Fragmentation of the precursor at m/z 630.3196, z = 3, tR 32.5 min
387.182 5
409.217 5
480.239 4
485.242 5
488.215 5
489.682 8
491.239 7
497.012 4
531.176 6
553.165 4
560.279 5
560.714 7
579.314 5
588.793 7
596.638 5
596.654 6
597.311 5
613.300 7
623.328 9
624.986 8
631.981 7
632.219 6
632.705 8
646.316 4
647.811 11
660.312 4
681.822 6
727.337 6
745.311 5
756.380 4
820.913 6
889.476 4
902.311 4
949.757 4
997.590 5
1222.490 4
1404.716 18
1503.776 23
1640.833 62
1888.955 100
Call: TFHVLDRPVC[+57.0215]STLMGR (90%)
Mods: carbamidomethylation on C10
Precursor mass error: -4.1 ppm
Measured neutral mass: 1887.937 Da
Explained peaks: y(10)++ (588.793), y(11)++ (646.316), y(12)+ (1404.716), y(13)+ (1503.776), y(14)+ (1640.833), y(14)++ (820.913), y(15)+++ (596.638), b(4)+ (485.242), b(10)++ (613.300), y(5)-NH3+ (560.279), b(11)-H2O++ (647.811)

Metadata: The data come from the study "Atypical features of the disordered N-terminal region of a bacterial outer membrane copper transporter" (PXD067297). Sample species: Caulobacter vibrioides NA1000. The sample: strain: NA1000; medium: PYE. The digesting enzyme was trypsin. The instrument was timsTOF Pro.